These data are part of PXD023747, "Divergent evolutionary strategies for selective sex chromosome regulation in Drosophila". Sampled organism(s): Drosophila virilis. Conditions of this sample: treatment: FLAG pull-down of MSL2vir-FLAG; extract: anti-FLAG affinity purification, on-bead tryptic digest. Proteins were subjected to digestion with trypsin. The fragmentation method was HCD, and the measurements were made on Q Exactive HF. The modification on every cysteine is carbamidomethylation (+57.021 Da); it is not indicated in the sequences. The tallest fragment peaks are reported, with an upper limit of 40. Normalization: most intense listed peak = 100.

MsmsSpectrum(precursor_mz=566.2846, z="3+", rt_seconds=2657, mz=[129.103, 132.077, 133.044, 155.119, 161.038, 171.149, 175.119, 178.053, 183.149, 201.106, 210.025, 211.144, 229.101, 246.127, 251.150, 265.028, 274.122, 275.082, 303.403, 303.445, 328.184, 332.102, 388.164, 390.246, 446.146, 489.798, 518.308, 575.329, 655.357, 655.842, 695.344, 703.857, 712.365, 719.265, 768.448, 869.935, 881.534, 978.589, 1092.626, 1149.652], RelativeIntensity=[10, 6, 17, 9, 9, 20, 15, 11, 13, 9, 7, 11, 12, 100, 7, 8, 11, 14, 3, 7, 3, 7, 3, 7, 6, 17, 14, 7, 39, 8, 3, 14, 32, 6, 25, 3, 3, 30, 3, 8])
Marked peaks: 175.119 (y1 +R); 390.246 (y3 +SK); 518.308 (y4 +Q); 655.357 (y5 +H); 328.184 (y5^2+); 768.448 (y6 +L); 881.534 (y7 +I); 978.589 (y8 +P); 489.798 (y8^2+); 1092.626 (y9 +N); 1149.652 (y10 +G); 575.329 (y10^2+); 712.365 (y12^2+ +NC); 274.122 (b2 +CI); 388.164 (b3 +N); 719.265 (b6 +CGN); 703.857 (y12-17^2+); 133.044 (a1); 246.127 (a2); 183.149 (int(PI-28)); 211.144 (int(PI)); 251.150 (int(LH)); 275.082 (int(NC)); 332.102 (int(NCG)); 446.146 (int(NCGN))
Top hit: CINCGNPILHQSKR (high, 99%)
Chemical formula: C69H117N25O21S2
Theoretical neutral mass: 1695.8297 Da
Matched intensity: 77%
Backbone bonds with an ion: 11 of 13
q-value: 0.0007
Protein: Uncharacterized protein, isoform A (Dvir\GJ15143, B4LQS8)
Position in protein: 244-257
Order taken from the database: C1-I2, S12-K13